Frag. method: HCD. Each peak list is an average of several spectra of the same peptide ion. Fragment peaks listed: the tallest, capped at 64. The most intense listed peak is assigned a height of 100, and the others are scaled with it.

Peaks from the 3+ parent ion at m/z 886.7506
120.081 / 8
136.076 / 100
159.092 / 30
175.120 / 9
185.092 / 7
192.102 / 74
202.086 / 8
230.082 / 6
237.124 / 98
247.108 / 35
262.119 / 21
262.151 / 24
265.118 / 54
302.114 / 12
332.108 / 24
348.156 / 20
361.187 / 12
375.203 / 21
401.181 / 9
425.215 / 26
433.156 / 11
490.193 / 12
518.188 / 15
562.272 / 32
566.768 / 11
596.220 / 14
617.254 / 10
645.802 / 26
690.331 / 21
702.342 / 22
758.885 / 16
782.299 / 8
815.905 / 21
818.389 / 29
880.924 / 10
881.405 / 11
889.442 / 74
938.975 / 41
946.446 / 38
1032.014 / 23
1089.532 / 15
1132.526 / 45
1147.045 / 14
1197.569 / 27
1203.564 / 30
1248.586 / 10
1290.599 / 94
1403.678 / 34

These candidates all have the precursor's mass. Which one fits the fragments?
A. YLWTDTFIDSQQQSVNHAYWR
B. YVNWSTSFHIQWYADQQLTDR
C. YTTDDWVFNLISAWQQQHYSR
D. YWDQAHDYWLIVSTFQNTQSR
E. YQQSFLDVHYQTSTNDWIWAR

Answer: C
The number of matched b and y ions is 2 for A, 2 for B, 25 for C, 3 for D and 2 for E.

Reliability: 0.99
Peaks accounted for: 120.081 (imm. F), 136.076 (imm. Y), 159.092 (imm. W), 175.120 (y1), 237.124 (a2), 247.108 (b2-H2O), 262.119 (internal-FN), 262.151 (y2), 265.118 (b2), 302.114 (internal-DW), 332.108 (internal-TDD), 348.156 (b3-H2O), 361.187 (internal-VFN), 375.203 (internal-FNL), 401.181 (y6-NH3²⁺), 425.215 (y3), 433.156 (internal-TTDD), 518.188 (internal-TDDW), 562.272 (y4), 566.768 (y8²⁺), 596.220 (b5), 645.802 (y10²⁺), 690.331 (y5), 702.342 (y11²⁺), 758.885 (y12²⁺), 782.299 (b6), 815.905 (y13²⁺), 818.389 (y6), 880.924 (y14-NH3²⁺), 889.442 (y14²⁺), 938.975 (y15²⁺), 946.446 (y7), 1032.014 (y16²⁺), 1089.532 (y17²⁺), 1132.526 (y8), 1147.045 (y18²⁺), 1197.569 (y19²⁺), 1203.564 (y9), 1290.599 (y10), 1403.678 (y11)